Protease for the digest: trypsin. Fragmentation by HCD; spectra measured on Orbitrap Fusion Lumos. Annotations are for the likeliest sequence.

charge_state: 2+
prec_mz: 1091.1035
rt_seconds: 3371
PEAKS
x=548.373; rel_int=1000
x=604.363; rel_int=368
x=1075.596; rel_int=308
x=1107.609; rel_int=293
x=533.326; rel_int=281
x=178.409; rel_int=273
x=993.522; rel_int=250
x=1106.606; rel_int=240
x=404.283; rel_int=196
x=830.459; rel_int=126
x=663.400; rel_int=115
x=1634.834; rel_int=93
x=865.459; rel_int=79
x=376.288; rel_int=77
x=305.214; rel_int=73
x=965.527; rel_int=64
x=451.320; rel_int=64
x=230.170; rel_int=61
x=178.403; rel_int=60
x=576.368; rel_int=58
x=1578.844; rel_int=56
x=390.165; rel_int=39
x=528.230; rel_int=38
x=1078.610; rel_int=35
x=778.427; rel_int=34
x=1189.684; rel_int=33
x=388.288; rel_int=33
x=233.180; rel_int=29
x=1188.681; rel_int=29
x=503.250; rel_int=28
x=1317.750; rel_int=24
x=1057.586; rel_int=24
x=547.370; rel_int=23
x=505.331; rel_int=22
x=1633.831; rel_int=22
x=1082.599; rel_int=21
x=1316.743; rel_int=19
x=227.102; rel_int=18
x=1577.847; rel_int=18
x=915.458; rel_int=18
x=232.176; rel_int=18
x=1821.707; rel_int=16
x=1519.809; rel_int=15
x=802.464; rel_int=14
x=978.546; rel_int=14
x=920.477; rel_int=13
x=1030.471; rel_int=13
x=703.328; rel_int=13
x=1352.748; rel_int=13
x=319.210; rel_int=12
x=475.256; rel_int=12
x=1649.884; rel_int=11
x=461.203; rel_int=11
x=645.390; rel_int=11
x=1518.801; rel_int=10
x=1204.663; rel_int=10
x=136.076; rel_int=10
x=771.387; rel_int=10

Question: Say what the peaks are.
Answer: 451.320 y1 +K(+304.21); 548.373 y2 +P; 663.400 y3 +D; 778.427 y4 +D; 865.459 y5 +S; 978.546 y6 +I; 1075.596 y7 +P; 1188.681 y8 +I; 1577.847 y11 +PEY; 404.283 b1 +(+304.21)-V; 533.326 b2 +E; 604.363 b3 +A; 830.459 b5 +PE; 993.522 b6 +Y; 1106.606 b7 +I; 1316.743 b9 +PI; 1518.801 b11 +SD; 1633.831 b12 +D; 645.390 y3-H2O; 1057.586 y7-H2O; 376.288 a1; 505.331 a2; 576.368 a3; 802.464 a5; 965.527 a6; 1078.610 a7; 227.102 internal-PE; 390.165 internal-PEY; 461.203 internal-APEY; 503.250 internal-PEYI; 528.230 internal-PISDD; 136.076 immonium Y; 305.214 tag ion; 1107.609 b7+i; 1189.684 y8+i; 1317.750 b9+i; 1519.809 b11+i

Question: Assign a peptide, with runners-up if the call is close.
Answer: (+304.21)-VEAPEYIPISDDPK(+304.21) (confidence 99%)

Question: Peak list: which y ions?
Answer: y1, y2, y3, y4, y5, y6, y7, y8 and y11.

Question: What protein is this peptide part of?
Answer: Lysine-rich nucleolar protein 1 (KNOP1, Q1ED39), residues 250 to 263.

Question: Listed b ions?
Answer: b1, b2, b3, b5, b6, b7, b9, b11 and b12.